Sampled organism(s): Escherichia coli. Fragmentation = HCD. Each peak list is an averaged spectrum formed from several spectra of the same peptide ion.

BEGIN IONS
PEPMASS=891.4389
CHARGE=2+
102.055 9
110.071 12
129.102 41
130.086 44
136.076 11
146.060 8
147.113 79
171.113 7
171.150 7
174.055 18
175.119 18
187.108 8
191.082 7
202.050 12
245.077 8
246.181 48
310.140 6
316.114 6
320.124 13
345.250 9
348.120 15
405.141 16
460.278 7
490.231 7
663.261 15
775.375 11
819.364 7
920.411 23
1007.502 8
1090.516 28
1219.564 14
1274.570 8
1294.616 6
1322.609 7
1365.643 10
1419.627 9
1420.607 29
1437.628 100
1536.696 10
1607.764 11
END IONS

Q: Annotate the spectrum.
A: 102.055 is immonium E; 129.102 is y1-H2O+; 130.086 is y1-NH3+; 136.076 is immonium Y; 147.113 is y1+; 171.113 is internal GI; 245.077 is internal ED; 246.181 is y2+; 316.114 is internal AED; 320.124 is a2+; 345.250 is y3+; 348.120 is b2+; 405.141 is b3+; 460.278 is y4+; 663.261 is internal PYSAED; 775.375 is b6+; 1007.502 is y9+; 1294.616 is a11+; 1322.609 is b11+; 1419.627 is b12-H2O+; 1420.607 is b12-NH3+; 1437.628 is b12+; 1536.696 is b13+

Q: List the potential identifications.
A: WE(diox)GITRPYSAEDVVK [99%]